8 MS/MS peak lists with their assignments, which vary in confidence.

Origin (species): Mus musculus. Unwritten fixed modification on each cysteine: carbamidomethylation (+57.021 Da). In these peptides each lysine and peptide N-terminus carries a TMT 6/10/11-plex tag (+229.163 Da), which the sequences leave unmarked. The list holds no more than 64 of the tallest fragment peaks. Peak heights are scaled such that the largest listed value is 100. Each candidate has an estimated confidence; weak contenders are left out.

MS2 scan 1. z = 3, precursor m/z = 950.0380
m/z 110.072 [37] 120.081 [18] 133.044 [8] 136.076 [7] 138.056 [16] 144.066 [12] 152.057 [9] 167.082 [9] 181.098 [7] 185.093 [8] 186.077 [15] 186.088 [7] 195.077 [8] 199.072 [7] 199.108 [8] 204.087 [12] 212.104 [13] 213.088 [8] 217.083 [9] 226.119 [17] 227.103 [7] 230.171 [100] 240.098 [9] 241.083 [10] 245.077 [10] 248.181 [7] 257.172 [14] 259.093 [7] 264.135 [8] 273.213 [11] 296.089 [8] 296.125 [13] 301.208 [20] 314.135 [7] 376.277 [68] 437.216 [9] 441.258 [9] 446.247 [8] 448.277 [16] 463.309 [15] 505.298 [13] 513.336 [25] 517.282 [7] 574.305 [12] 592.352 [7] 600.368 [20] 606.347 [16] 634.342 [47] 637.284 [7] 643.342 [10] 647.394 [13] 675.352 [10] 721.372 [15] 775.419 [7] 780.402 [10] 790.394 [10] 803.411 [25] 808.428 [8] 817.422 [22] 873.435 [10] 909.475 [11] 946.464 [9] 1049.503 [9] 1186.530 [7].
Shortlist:
1. AFGESS[Phospho]TES[Phospho]DEDEEEGCSHK 35%
2. AFGESST[Phospho]ES[Phospho]DEDEEEGCSHK 30%
3. AFGESS[Phospho]T[Phospho]ESDEDEEEGCSHK 25%
The peaks do not settle the modification site.
Interpreted peaks, assuming the first: 110.07 H immonium; 120.08 F immonium; 133.04 C(cam) immonium; 230.17 whole tag; 257.17 y2++; 273.21 a1+; 301.21 b1+; 376.28 y1+; 448.28 b2+; 505.30 b3+; 513.34 y2+; 600.37 y3+; 606.35 a4+; 634.34 b4+; 721.37 b5+; 790.39 b6-H3PO4+; 817.42 y5+; 946.46 y6+; 1186.53 y8-H2O+

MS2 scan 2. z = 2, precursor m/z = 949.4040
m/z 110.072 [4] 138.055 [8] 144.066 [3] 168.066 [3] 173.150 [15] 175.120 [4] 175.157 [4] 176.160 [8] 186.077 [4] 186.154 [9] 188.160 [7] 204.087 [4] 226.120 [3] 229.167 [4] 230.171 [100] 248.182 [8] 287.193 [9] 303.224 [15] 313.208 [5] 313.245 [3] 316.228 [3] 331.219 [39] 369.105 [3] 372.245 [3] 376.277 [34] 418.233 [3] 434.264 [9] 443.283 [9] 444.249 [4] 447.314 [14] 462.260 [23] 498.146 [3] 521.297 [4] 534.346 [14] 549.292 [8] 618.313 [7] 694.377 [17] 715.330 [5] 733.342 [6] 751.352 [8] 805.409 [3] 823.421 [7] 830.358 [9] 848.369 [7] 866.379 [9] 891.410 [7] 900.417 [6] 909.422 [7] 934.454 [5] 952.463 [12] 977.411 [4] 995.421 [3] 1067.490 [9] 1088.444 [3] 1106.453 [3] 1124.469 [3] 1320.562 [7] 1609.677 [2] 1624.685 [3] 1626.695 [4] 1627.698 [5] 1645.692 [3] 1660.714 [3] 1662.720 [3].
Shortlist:
1. TMSS[Phospho]DDEECSAK 98%
Interpreted peaks: 230.17 whole tag; 303.22 a1+; 331.22 b1+; 376.28 y1+; 434.26 a2+; 444.25 b2-H2O+; 447.31 y2+; 462.26 b2+; 521.30 a3+; 534.35 y3+; 549.29 b3+; 618.31 b4-H3PO4+; 694.38 y4+; 733.34 b5-H3PO4+; 805.41 y5-H2O+; 823.42 y5+; 848.37 b6-H3PO4+; 900.42 p-H3PO4++; 934.45 y6-H2O+; 952.46 y6+; 977.41 b7-H3PO4+; 1067.49 y7+; 1106.45 b8-H3PO4+

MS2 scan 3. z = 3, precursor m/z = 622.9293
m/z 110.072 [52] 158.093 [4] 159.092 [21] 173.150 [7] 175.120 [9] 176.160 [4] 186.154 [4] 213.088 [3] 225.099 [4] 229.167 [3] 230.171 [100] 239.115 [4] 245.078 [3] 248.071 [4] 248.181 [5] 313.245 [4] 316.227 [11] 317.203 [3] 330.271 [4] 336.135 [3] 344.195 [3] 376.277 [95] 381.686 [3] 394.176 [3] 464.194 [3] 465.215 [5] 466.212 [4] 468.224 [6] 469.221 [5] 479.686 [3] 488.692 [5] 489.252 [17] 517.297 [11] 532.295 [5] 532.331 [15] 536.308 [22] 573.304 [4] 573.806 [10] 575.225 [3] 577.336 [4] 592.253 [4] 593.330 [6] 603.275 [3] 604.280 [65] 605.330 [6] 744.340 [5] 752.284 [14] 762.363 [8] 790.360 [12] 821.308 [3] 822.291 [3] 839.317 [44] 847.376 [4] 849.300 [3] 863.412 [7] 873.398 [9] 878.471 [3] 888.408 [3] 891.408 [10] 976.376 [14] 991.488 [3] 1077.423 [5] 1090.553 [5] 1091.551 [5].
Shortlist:
1. SGDN[Deamidated]WTHSCQQ[Deamidated]CR 95%
Interpreted peaks: 110.07 H immonium; 158.09 y1-NH3+; 159.09 W immonium; 175.12 y1+; 225.10 int HS; 230.17 whole tag; 239.12 int TH; 248.07 int SC; 317.20 b1+; 464.19 y3+; 479.69 y7-H2O++; 488.69 y7++; 489.25 b3+; 575.23 y4-NH3+; 592.25 y4+; 604.28 b4+; 752.28 y5+; 762.36 a5+; 790.36 b5+; 821.31 y6-H2O+; 822.29 y6-NH3+; 839.32 y6+; 863.41 a6+; 873.40 b6-H2O+; 891.41 b6+; 976.38 y7+; 1077.42 y8+

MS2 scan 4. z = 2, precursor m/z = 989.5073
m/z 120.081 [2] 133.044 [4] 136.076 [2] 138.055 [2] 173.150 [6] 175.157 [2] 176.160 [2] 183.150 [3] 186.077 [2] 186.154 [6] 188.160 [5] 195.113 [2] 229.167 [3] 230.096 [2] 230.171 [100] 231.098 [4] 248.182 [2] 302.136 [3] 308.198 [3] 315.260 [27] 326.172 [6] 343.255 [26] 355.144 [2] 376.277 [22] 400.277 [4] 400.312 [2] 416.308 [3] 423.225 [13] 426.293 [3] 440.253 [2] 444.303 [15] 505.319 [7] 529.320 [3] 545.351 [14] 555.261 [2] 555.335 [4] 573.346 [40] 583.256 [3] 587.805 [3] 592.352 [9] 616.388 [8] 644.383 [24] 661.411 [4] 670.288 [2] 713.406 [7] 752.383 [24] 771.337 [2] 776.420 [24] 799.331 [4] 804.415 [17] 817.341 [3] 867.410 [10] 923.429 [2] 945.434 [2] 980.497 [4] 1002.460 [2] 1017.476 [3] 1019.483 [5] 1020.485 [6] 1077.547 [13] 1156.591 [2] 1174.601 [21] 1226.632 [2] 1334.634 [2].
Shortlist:
1. ITEACPPLN[Deamidated]CSEK 99%
Interpreted peaks: 133.04 C(cam) immonium; 195.11 int PP; 230.17 whole tag; 231.10 int TE; 302.14 int TEA; 308.20 int PPL; 315.26 a1+; 326.17 int PLN[Deamidated]; 343.26 b1+; 355.14 int CPP; 376.28 y1+; 416.31 a2+; 423.23 int PPLN[Deamidated]; 426.29 b2-H2O+; 444.30 b2+; 505.32 y2+; 545.35 a3+; 555.34 b3-H2O+; 573.35 b3+; 583.26 int PPLN[Deamidated]C; 587.81 y8++; 592.35 y3+; 616.39 a4+; 644.38 b4+; 670.29 int PPLN[Deamidated]CS; 752.38 y4+; 776.42 a5+; 804.42 b5+; 867.41 y5+; 980.50 y6+; 1077.55 y7+; 1156.59 y8-H2O+; 1174.60 y8+; 1226.63 b9+; 1334.63 y9+

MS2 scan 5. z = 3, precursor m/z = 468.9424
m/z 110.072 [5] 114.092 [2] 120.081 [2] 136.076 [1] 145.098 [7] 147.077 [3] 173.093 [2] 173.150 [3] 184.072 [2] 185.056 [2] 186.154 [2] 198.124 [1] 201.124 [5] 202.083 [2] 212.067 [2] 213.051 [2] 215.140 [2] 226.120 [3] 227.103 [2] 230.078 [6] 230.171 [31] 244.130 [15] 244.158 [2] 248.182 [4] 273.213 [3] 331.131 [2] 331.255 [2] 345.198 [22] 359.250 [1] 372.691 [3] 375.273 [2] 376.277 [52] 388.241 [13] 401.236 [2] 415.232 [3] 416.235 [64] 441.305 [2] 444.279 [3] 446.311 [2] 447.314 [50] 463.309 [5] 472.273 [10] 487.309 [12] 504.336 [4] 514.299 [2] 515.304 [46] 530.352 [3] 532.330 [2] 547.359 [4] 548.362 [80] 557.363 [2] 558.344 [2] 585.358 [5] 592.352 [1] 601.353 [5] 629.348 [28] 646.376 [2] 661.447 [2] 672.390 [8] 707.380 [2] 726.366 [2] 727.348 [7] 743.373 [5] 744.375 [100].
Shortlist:
1. DAVNN[Deamidated]ITAK 98%
Interpreted peaks: 145.10 int TA-CO; 173.09 int TA; 202.08 int NN[Deamidated]-CO; 215.14 int IT; 230.08 int NN[Deamidated]; 230.17 whole tag; 345.20 b1+; 359.25 y1-NH3+; 376.28 y1+; 388.24 a2+; 416.24 b2+; 447.31 y2+; 487.31 a3+; 515.30 b3+; 530.35 y3-H2O+; 548.36 y3+; 601.35 a4+; 629.35 b4+; 661.45 y4+; 726.37 b5-H2O+; 727.35 b5-NH3+; 744.38 b5+

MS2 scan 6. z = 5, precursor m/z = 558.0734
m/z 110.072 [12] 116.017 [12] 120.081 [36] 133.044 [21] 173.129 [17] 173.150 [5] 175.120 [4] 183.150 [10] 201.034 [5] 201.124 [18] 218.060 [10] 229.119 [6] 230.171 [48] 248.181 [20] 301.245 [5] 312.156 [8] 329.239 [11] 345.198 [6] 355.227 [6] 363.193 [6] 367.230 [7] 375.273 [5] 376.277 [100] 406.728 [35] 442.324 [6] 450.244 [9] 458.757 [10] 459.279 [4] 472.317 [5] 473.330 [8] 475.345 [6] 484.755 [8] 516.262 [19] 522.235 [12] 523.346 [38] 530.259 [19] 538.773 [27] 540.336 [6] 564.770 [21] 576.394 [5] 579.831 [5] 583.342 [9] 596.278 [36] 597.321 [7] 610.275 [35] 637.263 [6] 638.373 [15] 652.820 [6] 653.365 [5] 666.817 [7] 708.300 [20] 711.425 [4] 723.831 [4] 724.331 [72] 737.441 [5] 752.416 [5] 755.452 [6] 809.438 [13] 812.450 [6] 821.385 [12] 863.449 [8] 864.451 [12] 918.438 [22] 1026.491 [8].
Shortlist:
1. DRVPDSCCIN[Deamidated]ITVGCGNDFK 99%
Interpreted peaks: 120.08 F immonium; 133.04 C(cam) immonium; 173.13 int TV-CO; 201.12 int TV; 218.06 int GC; 229.12 int IN[Deamidated]; 230.17 whole tag; 312.16 int VPD; 345.20 b1+; 376.28 y1+; 406.73 b5++; 450.24 b6++; 523.35 y2+; 530.26 b7++; 583.34 b3-NH3+; 610.28 b8++; 638.37 y3+; 666.82 b9++; 724.33 b10++; 752.42 y4+; 809.44 y5+; 812.45 b5+; 1026.49 y7+

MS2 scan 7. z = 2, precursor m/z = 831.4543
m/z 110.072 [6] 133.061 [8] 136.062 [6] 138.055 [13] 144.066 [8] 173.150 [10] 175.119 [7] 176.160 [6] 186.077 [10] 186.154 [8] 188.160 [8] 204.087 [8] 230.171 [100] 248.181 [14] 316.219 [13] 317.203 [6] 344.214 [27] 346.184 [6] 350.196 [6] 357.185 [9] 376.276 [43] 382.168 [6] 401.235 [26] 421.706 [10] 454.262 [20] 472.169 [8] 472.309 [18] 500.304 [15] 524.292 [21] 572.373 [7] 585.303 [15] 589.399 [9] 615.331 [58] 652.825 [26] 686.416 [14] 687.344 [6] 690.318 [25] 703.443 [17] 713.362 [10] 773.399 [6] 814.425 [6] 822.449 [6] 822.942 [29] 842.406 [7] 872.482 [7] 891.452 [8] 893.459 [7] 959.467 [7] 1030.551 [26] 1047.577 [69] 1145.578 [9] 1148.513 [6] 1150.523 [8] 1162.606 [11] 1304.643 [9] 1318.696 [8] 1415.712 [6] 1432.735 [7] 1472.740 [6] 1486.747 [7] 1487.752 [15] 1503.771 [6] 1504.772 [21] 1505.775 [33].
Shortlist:
1. NGVN[Deamidated]GTGENGRK 99%
Interpreted peaks: 230.17 whole tag; 316.22 a1+; 344.21 b1+; 376.28 y1+; 401.24 b2+; 472.31 a3+; 500.30 b3+; 524.29 y8++; 572.37 y3-NH3+; 589.40 y3+; 615.33 b4+; 686.42 y4-NH3+; 703.44 y4+; 773.40 b6+; 822.45 p-H2O++; 822.94 p-NH3++; 872.48 y6-NH3+; 959.47 b8+; 1030.55 y8-NH3+; 1047.58 y8+; 1145.58 y9-NH3+; 1162.61 y9+; 1318.70 y11+

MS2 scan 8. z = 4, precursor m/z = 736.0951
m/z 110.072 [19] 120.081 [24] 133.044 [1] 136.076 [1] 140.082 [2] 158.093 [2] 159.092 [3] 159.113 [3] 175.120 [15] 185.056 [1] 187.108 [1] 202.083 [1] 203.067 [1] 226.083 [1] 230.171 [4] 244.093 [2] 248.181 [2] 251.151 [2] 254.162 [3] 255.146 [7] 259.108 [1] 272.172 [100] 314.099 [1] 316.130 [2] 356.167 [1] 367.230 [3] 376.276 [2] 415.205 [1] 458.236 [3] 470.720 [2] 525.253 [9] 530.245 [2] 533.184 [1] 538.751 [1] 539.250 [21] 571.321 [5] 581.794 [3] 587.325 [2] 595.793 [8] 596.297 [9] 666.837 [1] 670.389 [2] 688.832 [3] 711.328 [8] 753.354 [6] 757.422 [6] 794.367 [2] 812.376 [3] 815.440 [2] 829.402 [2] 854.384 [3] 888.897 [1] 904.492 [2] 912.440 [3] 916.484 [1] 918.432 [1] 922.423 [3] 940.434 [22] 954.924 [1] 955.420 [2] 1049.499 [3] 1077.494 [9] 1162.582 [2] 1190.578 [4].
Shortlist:
1. HNN[Deamidated]DTQHIWESDSNEFSVIADPR 55%
2. HN[Deamidated]NDTQHIWESDSNEFSVIADPR 40%
The peaks do not settle the modification site.
Interpreted peaks, assuming the first: 110.07 H immonium; 120.08 F immonium; 158.09 y1-NH3+; 159.09 W immonium; 159.11 int SV-CO; 175.12 y1+; 185.06 int SD-H2O; 187.11 int SV; 202.08 int SN; 203.07 int SD; 226.08 int NE-H2O; 230.17 whole tag; 244.09 int NE; 251.15 int HI; 254.16 y2-H2O+; 255.15 y2-NH3+; 272.17 y2+; 316.13 int WE; 356.17 b4++; 367.23 b1+; 458.24 y4+; 470.72 b6++; 530.25 b7-H2O++; 539.25 b7++; 571.32 y5+; 595.79 b8++; 596.30 b3+; 670.39 y6+; 688.83 b9++; 711.33 b4+; 753.35 b10++; 757.42 y7+; 794.37 b5-H2O+; 812.38 b5+; 854.38 b12++; 888.90 b13-H2O++; 904.49 y8+; 912.44 a6+; 922.42 b6-H2O+; 940.43 b6+; 954.92 b14++; 955.42 b14++ isotope; 1049.50 a7+; 1077.49 b7+; 1162.58 a8+; 1190.58 b8+